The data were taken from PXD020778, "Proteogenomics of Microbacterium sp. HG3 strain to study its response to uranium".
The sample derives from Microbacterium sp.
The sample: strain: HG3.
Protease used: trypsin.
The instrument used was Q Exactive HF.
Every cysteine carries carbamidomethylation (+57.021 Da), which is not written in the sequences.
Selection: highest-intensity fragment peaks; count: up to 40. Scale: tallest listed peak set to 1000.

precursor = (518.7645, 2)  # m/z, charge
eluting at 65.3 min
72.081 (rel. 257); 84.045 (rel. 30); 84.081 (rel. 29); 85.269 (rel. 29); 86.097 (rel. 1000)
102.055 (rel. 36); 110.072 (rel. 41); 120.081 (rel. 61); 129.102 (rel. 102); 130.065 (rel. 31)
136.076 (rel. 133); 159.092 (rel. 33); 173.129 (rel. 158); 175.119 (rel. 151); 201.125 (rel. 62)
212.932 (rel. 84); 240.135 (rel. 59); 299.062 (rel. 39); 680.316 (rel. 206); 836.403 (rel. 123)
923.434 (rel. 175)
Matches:
1. ISGVGWFDR | secure
Matched intensity: 81%
Explained peaks: immonium V = 72.081, immonium L/I = 86.097, immonium F = 120.081, immonium W = 159.092, a2 = 173.129, y1 = 175.119, b2 = 201.125, b3-H2O = 240.135, y5 = 680.316, y7 = 836.403, y8 = 923.434